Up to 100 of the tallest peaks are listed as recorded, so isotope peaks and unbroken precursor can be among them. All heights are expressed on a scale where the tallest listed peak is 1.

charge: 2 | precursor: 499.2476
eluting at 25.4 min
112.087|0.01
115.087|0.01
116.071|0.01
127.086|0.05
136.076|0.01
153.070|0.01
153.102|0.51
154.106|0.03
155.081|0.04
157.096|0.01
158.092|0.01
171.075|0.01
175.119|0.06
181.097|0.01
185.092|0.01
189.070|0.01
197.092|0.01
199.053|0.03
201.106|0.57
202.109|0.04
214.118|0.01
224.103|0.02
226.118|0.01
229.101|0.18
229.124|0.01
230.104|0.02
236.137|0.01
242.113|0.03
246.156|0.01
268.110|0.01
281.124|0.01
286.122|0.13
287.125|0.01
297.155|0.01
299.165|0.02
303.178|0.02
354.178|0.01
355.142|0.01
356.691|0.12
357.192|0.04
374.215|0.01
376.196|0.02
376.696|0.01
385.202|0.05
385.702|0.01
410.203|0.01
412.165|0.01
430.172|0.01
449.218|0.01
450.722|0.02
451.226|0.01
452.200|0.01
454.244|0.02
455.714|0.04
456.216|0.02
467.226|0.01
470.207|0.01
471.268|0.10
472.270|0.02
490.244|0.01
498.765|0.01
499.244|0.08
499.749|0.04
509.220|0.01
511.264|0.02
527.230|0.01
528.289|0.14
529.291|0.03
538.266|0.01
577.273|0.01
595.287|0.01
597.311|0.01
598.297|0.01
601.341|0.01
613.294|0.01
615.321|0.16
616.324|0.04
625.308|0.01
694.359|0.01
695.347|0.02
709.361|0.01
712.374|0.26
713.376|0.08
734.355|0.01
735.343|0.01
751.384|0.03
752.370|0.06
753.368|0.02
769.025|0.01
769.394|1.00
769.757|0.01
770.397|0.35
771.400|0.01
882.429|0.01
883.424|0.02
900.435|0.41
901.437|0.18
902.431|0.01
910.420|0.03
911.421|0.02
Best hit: PMGPSGPAGAR
How sure: almost certain, 99%
Modified residues: none; Chemical formula: C41H68N14O13S; Backbone bonds with an ion: 10 of 10; Protein: Collagen alpha-1(II) chain (COL2A1, P02458); Protein positions: 1096-1106; Termini: one end was not made by the enzyme; Order not shown by the fragments: none
Annotated peaks: immonium R-17 = 112.087, int GP-28 = 127.086, int GP = 155.081, int PS-28 = 157.096, y1-17 = 158.092, y1 = 175.119, int PS = 185.092, int MG = 189.070, a2 = 201.106, a2+i = 202.109, int GPS-18 = 224.103, int GPA = 226.118, b2 = 229.101, b2+i = 230.104, y5(2+) = 236.137, int GPS = 242.113, y2 = 246.156, b3-18 = 268.110, b3 = 286.122, b3+i = 287.125, int PAGA = 297.155, y3 = 303.178, y8(2+) = 356.691, y8(2+)+i = 357.192, y4 = 374.215, y9-18(2+) = 376.196, y9-18(2+)+i = 376.696, y9(2+) = 385.202, y9(2+)+i = 385.702, int PSGPA = 410.203, y10(2+) = 450.722, y10(2+)+i = 451.226, b5-18 = 452.200, y5-17 = 454.244, int PSGPAG = 467.226, b5 = 470.207, y5 = 471.268, y5+i = 472.270, p-18(2+) = 490.244, p(2+) = 499.244, p(2+)+i = 499.749, b6-18 = 509.220, y6-17 = 511.264, b6 = 527.230, y6 = 528.289, y6+i = 529.291, y7-18 = 597.311, y7-17 = 598.297, y7 = 615.321, y7+i = 616.324, y8-18 = 694.359, y8-17 = 695.347, y8 = 712.374, y8+i = 713.376, y9-18 = 751.384, y9-17 = 752.370, y9-17+i = 753.368, y9 = 769.394, y9+i = 770.397, y9+2i = 771.400, y10-18 = 882.429, y10 = 900.435, y10+i = 901.437

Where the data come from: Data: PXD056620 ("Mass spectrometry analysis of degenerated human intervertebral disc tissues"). Material from Homo sapiens was analysed. Conditions of this sample: material: intervertebral disc; clinical group: degenerative disc disease. The sample was digested using trypsin. The fragmentation method was HCD, and the measurements were made on Q Exactive HF.